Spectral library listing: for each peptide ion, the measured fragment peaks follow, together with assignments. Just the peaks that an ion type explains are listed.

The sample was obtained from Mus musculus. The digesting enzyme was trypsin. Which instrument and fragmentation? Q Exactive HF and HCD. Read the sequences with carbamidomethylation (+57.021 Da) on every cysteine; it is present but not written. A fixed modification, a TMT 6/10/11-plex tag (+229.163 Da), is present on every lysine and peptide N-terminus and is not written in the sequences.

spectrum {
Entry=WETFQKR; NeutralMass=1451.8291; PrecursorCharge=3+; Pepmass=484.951
        MZ      Abund annotation
   230.170        100    tag ion
   120.081         56 immonium F
   175.119         43         y1
   545.292         37         b2
   646.341         21         b3
   416.248         18         b1
   159.092         13 immonium W
   158.092          9     y1-NH3
   643.410          7     y3-NH3
   515.350          7     y2-NH3
   628.330          7     b3-H2O
   517.297          6         a2
   388.255          6         a1
   454.779          6       y5++
   921.468          6         b5
  1020.568          5     y6-NH3
   765.413          4         a4
   618.346          4         a3
   793.407          4         b4
  1037.597          4         y6
   908.553          2         y5
   807.504          2         y4
}
How sure: 0.99

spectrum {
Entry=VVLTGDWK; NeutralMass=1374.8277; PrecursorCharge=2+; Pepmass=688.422
        MZ      Abund annotation
   230.170        100    tag ion
   329.238         48         b1
   562.355         41         y2
   428.307         32         b2
   301.243         25         a1
   376.275         18         y1
   814.488         16         b6
   541.391         14         b3
   835.451         13         y5
   948.534          9         y6
   734.403          8         y4
  1047.603          8         y7
   400.312          6         a2
   642.439          5         b4
   159.092          3 immonium W
}
How sure: 0.99

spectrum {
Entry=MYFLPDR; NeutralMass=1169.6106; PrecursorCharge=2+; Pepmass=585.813
        MZ      Abund annotation
   175.119        100         y1
   230.170         61    tag ion
   524.274         60         b2
   671.343         48         b3
   370.172         40     y3-NH3
   361.210         38         b1
   333.215         19         a1
   643.348         19         a3
   120.081         17 immonium F
   387.198         17         y3
   213.087         16 internal-PD
   158.092         16     y1-NH3
   273.119         16     y2-NH3
   496.279         13         a2
   136.076         13 immonium Y
   311.139         12 internal-YF
   283.144         12 internal-YF-CO
   784.427         10         b4
   810.415         10         y6
   185.092          7 internal-PD-CO
   647.351          5         y5
   756.431          5         a4
   500.283          5         y4
   483.255          4     y4-NH3
   157.108          2     y1-H2O
   290.146          2         y2
}
How sure: 0.99

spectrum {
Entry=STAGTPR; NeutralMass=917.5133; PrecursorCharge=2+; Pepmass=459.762
        MZ      Abund annotation
   255.145        100     y2-NH3
   546.308         69         b4
   230.170         47    tag ion
   175.119         40         y1
   619.362         35         a5
   489.287         31         b3
   158.092         30     y1-NH3
   272.172         28         y2
   418.250         26         b2
   647.357         24         b5
   317.202         21         b1
   629.346         13     b5-H2O
   501.278         12         y5
   289.208         11         a1
   602.326         10         y6
   430.241          9         y4
   390.255          7         a2
   400.240          6     b2-H2O
   518.314          5         a4
   450.758          5 precursor-H2O++
   173.092          5 internal-TA
   471.277          4     b3-H2O
   230.114          3 internal-TAG
   356.193          2     y3-NH3
   155.082          2 internal-TA-H2O
}
How sure: 0.90